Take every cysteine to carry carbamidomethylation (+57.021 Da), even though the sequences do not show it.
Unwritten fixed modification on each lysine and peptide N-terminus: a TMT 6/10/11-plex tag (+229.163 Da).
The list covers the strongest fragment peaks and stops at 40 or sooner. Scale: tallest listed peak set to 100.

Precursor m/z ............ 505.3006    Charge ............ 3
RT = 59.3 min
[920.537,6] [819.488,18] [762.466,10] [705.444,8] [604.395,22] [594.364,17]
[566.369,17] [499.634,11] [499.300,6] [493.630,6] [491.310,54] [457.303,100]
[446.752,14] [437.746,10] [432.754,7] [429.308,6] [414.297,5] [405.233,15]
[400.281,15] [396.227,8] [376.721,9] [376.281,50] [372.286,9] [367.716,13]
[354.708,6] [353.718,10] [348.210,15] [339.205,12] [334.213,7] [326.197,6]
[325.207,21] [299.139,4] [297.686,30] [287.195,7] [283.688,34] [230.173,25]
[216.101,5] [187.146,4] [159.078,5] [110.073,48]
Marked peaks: immonium H 110.073, int. TG 159.078, int. TGG 216.101, intact tag 230.173, b1 287.195, b4 2+ 297.686, b5-H2O 2+ 339.205, b5 2+ 348.210, b6-H2O 2+ 367.716, a2 372.286, y1 376.281, b6 2+ 376.721, b7-H2O 2+ 396.227, b2 400.281, b7 2+ 405.233, a3 429.308, b8-H2O 2+ 446.752, b3 457.303, y2 491.310, precursor-H2O 3+ 499.300, a4 566.369, b4 594.364, y3 604.395, y4 705.444, y5 762.466, y6 819.488, y7 920.537
Top candidate: GLGHTGGTIDK, secure
PTMs: only the fixed ones | Theoretical neutral mass: 1512.8666 Da | Precursor error: +8.8 ppm | Backbone bonds with an ion: 10 of 10 | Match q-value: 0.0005 | From protein: Pyrimidine-nucleoside phosphorylase (Dhaf_3447, B8FPN3) | Protein positions: 113-123 | Protein's organism: Desulfitobacterium hafniense

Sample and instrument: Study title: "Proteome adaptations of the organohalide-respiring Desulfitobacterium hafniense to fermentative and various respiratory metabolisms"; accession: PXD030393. Sample from Desulfitobacterium hafniense DCB-2. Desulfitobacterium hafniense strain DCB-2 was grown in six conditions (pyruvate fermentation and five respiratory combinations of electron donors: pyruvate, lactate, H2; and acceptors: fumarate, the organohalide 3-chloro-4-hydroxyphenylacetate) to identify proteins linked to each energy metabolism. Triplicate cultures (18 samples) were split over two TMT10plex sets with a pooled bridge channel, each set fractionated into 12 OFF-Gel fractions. Sample conditions: strain: DCB-2; material: cells; extract: OFF-Gel peptide fraction; fraction: 09. Cleaved with trypsin. These are HCD spectra acquired on Orbitrap Fusion Lumos.